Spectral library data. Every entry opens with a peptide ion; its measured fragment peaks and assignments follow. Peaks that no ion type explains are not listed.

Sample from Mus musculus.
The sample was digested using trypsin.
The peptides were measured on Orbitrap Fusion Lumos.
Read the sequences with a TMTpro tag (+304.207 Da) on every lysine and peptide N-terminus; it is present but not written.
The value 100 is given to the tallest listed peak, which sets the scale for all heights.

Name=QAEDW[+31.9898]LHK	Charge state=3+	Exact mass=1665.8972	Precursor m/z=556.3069
# mz	intensity	ion
110.071	56	immonium H
305.214	31	intact tag
433.272	20	b1
451.319	95	y1
504.309	18	b2
570.367	6	y2-H2O
588.377	100	y2
608.800	4	b7^2
633.352	17	b3
701.461	4	y3
748.378	28	b4
902.504	8	y4-NH3
938.452	9	a5
966.445	46	b5
1034.557	7	y5
1051.535	10	a6
1079.528	19	b6
1163.596	5	y6
P(correct): 90%